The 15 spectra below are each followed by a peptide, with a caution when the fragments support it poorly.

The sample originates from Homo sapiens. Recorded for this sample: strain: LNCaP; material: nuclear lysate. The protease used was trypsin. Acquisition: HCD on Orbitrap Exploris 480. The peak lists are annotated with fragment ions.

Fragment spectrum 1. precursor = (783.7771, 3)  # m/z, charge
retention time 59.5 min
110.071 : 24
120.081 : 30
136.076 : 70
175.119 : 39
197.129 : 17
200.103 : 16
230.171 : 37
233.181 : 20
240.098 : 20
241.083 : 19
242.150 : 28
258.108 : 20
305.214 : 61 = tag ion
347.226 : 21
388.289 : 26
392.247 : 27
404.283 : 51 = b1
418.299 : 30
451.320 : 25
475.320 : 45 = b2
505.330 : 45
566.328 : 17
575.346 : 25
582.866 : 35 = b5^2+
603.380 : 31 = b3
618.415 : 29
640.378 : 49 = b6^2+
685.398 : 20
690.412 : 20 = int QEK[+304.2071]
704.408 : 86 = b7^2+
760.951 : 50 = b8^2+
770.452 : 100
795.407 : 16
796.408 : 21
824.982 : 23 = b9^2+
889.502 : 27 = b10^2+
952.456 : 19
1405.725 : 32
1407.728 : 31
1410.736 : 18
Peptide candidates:
  [+304.2071]-VAQEK[+304.2071]DQLQEQLQAL | 99%
Share of listed intensity explained: 36% | Residues the ladder does not order: E4-K5, Q11-L15

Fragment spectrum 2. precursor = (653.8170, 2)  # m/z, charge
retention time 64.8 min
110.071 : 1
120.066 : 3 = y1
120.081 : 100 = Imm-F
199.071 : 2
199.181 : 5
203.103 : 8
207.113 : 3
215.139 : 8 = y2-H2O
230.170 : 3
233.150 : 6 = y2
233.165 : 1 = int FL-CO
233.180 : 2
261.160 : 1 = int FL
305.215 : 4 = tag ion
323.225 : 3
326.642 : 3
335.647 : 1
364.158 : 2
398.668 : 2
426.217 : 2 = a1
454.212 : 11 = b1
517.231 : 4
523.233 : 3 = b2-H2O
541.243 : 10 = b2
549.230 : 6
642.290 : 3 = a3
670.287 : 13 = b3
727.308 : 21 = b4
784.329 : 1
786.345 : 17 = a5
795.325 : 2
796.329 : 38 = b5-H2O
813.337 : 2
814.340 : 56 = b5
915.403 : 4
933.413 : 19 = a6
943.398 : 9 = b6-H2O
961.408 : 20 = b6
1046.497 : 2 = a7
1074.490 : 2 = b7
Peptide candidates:
  [+304.2071]-C[+45.9877]SEGSFLLT | 99%
Share of listed intensity explained: 87% | Residues the ladder does not order: none

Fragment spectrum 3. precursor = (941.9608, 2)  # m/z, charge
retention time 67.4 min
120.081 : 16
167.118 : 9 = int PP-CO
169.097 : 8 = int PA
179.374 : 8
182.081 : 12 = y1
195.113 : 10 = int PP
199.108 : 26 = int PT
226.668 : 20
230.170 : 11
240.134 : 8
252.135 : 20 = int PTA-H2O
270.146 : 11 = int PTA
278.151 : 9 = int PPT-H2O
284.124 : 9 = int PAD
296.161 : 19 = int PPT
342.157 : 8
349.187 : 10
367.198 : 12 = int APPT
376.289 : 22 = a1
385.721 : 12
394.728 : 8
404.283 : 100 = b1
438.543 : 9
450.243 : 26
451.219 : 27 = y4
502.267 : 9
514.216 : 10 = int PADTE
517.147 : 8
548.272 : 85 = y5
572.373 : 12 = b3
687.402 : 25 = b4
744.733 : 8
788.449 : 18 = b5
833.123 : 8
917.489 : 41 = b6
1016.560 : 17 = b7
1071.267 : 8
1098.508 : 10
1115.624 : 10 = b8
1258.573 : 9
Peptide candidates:
  [+304.2071]-VPADTEVVC[+45.9877]APPTAY | 99%
Share of listed intensity explained: 73% | Residues the ladder does not order: P2-A3, C9-A10, P12-A14

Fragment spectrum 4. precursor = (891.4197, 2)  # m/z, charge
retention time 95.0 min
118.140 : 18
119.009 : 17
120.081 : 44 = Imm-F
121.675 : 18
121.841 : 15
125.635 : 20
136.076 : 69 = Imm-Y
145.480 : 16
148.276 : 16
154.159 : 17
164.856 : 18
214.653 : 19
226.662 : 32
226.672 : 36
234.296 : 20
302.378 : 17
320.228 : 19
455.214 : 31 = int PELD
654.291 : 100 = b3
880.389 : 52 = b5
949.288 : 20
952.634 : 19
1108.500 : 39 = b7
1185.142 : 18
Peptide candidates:
  [+304.2071]-EAC[+45.9877]PELDYFVVF | 50%

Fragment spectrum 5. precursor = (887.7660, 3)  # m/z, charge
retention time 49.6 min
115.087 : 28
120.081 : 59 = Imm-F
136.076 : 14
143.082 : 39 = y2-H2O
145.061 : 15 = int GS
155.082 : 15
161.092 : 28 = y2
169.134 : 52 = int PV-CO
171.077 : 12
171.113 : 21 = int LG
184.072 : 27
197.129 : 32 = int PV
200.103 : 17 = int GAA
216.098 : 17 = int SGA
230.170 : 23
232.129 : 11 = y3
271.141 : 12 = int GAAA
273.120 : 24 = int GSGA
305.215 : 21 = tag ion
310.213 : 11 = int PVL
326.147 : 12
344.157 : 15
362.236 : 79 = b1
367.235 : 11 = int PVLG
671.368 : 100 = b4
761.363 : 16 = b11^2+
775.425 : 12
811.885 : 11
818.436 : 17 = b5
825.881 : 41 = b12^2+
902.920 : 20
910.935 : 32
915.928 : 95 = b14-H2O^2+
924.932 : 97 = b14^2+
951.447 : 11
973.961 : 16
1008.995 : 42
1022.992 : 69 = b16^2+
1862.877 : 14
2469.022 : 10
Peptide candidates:
  [+304.2071]-GPPDFSSDEEREPTPVLGSGAAAA | 90%
Share of listed intensity explained: 74% | Residues the ladder does not order: P2-D4, S6-R11, P13-T14, P15-V16, L17-A21

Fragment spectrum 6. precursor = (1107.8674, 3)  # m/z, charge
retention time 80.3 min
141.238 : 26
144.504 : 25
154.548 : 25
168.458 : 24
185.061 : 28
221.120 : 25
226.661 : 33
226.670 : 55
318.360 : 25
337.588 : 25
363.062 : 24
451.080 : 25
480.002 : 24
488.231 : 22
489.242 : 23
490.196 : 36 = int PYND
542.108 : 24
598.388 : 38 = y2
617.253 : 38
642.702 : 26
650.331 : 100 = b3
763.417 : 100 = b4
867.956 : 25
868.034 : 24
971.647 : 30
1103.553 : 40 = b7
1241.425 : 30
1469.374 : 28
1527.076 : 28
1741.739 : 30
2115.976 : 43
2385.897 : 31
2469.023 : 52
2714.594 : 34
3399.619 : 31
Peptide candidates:
  [+304.2071]-DTEIPNELPYNDYFEYFGPDFK[+304.2071] | 60%

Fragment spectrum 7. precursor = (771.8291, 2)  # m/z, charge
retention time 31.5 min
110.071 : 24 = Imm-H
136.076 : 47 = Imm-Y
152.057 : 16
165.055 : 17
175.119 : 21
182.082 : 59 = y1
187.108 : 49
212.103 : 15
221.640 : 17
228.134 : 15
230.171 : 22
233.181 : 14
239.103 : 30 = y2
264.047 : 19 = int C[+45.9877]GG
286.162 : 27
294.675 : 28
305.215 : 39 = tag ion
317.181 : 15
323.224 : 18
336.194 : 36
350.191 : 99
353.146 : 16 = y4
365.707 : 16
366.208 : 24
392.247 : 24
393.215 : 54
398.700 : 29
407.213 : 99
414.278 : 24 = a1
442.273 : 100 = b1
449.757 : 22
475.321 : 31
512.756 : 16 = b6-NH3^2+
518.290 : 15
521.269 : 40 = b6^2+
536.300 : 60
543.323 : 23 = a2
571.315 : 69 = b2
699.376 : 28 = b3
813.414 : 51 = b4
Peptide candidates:
  [+304.2071]-HEQNIDC[+45.9877]GGGY | 99%
Share of listed intensity explained: 43% | Residues the ladder does not order: I5-D6

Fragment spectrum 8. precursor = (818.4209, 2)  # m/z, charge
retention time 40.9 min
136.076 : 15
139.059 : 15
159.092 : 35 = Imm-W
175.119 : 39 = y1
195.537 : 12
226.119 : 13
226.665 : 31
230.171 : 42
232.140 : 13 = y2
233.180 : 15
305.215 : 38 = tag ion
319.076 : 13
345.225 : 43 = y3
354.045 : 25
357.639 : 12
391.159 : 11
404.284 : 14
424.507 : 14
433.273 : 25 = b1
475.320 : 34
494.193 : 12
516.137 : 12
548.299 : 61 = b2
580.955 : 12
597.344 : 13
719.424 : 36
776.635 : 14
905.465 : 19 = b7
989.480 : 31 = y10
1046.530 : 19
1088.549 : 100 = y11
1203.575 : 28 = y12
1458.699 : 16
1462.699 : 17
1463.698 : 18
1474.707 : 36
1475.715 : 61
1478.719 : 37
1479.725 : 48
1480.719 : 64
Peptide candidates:
  [+304.2071]-QDVGGGSWAELGR | 99%
Share of listed intensity explained: 39% | Residues the ladder does not order: G4-S7, W8-E10

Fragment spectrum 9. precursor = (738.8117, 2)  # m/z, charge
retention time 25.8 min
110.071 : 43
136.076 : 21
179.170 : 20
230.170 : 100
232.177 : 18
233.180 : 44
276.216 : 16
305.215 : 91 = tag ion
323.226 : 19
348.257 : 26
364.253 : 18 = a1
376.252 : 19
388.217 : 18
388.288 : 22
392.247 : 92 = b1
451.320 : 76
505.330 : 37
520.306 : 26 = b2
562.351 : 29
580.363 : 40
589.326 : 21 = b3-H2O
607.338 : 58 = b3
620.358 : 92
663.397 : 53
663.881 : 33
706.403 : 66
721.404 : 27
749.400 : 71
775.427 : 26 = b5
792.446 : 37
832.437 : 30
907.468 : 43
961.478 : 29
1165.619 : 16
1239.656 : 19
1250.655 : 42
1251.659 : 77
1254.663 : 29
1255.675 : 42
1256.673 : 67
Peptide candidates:
  [+304.2071]-SQSPAASDC[+45.9877]SSS | 60%

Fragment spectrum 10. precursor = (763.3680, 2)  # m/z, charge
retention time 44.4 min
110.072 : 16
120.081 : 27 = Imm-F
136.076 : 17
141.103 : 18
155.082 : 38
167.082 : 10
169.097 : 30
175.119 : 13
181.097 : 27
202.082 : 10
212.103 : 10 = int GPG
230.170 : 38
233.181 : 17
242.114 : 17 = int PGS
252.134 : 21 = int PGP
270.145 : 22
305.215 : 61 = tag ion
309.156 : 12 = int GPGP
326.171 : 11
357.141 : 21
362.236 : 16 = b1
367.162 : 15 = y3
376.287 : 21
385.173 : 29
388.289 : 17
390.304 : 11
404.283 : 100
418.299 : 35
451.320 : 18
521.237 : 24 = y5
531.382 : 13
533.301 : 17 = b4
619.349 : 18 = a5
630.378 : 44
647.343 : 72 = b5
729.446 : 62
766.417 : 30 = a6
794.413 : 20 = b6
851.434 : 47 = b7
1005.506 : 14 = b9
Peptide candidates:
  [+304.2071]-GGGGNFGPGPGSNF | 99%
Share of listed intensity explained: 40% | Residues the ladder does not order: P8-G9, P10-G11, S12-F14

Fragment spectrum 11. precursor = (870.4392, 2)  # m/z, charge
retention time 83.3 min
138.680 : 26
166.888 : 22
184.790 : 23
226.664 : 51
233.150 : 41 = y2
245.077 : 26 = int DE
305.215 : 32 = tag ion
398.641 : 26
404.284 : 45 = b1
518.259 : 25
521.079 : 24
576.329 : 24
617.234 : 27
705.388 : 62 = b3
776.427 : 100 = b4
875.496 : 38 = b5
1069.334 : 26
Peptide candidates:
  [+304.2071]-VWDAVSGDELMTL | 90%
Share of listed intensity explained: 56% | Residues the ladder does not order: W2-D3, S6-M11, T12-L13

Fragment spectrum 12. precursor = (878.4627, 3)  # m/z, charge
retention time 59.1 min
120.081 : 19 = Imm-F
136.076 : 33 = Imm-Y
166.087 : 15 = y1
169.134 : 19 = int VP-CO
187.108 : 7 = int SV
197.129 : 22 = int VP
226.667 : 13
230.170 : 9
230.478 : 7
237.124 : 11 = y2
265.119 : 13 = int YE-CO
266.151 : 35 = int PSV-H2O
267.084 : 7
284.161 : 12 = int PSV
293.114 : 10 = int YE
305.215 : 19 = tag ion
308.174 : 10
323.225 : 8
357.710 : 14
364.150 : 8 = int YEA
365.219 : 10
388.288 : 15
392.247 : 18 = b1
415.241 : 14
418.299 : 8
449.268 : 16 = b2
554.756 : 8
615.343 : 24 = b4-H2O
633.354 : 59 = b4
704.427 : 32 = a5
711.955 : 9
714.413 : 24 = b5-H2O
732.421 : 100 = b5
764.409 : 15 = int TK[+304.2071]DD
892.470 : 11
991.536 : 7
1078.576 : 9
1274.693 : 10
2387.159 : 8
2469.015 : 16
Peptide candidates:
  [+304.2071]-SGPSVPVSVQTK[+304.2071]DDVYEAF | 90%
Share of listed intensity explained: 73% | Residues the ladder does not order: P3-S4, P6-E17

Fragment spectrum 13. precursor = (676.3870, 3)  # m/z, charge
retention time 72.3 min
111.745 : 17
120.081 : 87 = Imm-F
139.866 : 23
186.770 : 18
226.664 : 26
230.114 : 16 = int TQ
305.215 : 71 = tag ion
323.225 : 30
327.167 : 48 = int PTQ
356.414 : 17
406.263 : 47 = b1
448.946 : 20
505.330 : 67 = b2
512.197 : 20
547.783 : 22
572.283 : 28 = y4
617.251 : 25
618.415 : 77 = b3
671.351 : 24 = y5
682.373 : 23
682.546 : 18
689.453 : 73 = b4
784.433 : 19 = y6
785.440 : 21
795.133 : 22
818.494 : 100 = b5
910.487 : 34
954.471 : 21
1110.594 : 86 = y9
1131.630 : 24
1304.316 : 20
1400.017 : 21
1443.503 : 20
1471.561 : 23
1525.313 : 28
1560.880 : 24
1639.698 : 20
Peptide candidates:
  [+304.2071]-TVLAEVPTQLVSYFR | 99%
Share of listed intensity explained: 58% | Residues the ladder does not order: P7-Q9, S12-R15

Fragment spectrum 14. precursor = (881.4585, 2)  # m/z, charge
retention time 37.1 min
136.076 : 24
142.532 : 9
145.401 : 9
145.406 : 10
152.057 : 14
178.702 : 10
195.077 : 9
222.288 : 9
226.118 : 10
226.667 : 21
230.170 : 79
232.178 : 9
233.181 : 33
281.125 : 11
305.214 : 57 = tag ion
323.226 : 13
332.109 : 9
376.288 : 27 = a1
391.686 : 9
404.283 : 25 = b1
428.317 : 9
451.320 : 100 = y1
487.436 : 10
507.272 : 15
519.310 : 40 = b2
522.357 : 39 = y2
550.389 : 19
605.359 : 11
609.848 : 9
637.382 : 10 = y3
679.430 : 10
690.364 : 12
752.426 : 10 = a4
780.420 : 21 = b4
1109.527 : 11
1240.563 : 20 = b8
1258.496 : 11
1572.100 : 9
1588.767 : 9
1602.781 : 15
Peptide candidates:
  [+304.2071]-VDFNSEEDAK[+304.2071] | 99%
Share of listed intensity explained: 44% | Residues the ladder does not order: F3-N4, S5-E7

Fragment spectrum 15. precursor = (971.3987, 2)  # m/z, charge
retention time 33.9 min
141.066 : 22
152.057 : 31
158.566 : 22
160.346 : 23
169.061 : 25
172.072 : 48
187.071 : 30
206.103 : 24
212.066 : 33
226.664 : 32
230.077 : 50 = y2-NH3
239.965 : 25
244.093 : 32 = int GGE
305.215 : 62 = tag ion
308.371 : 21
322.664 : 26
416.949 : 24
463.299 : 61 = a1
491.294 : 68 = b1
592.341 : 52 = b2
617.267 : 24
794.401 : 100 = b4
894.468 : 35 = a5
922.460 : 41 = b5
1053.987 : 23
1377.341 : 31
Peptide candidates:
  [+304.2071]-WTSDQQDDDGGEGNN | 85%
Share of listed intensity explained: 52% | Residues the ladder does not order: S3-D4, Q6-N15